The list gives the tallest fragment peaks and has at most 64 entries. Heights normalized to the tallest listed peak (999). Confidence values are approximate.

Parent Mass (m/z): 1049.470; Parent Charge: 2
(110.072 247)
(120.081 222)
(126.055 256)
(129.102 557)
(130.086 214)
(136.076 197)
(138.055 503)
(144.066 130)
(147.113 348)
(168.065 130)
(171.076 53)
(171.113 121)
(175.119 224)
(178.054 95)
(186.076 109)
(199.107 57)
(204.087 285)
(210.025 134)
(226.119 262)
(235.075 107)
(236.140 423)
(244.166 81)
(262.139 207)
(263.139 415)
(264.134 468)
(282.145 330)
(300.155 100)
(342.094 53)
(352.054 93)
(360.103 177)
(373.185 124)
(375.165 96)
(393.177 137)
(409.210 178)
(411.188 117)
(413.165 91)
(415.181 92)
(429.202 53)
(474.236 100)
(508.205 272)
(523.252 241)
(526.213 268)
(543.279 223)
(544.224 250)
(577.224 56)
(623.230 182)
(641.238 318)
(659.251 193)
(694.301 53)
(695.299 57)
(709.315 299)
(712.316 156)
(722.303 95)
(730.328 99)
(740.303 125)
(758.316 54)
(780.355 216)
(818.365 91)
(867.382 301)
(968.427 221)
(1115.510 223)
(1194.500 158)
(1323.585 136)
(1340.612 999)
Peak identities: 120.08 is imm F, 129.10 is y1-H2O+, 130.09 is y1-NH3+, 144.07 is a1+, 147.11 is y1+, 226.12 is internal PQ, 262.14 is y2+, 282.15 is b2-H2O+, 300.16 is b2+, 342.09 is internal EDD-H2O, 360.10 is internal EDD, 373.19 is internal PQF, 409.21 is y3+, 411.19 is b3-H2O+, 429.20 is b3+, 474.24 is internal PQFT, 523.25 is y4+, 526.21 is b4-H2O+, 544.22 is b4+, 641.24 is b5-H2O+, 659.25 is b5+, 695.30 is b12++, 709.32 is y6+, 730.33 is a6+, 740.30 is b6-H2O+, 758.32 is b6+, 780.36 is y7+, 867.38 is y8+, 968.43 is y9+, 1115.51 is y10+, 1323.59 is y12-NH3+, 1340.61 is y12+
First choice: [Acetyl]-EKEDDVPQFTSAGENFDK
Reliability: 0.99
Other possibilities: none found
Modifications: acetylation on the N-terminus
Share of listed intensity explained: 56%
Bond coverage: 14 of 17
Protein's organism: Homo sapiens
Measured neutral mass: 2096.925 Da

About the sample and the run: The sample was taken from Homo sapiens. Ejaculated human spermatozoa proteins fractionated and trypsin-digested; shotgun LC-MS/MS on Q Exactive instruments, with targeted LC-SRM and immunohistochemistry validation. Sample conditions: material: ejaculated spermatozoa. The protease used was trypsin. Frag. method: HCD.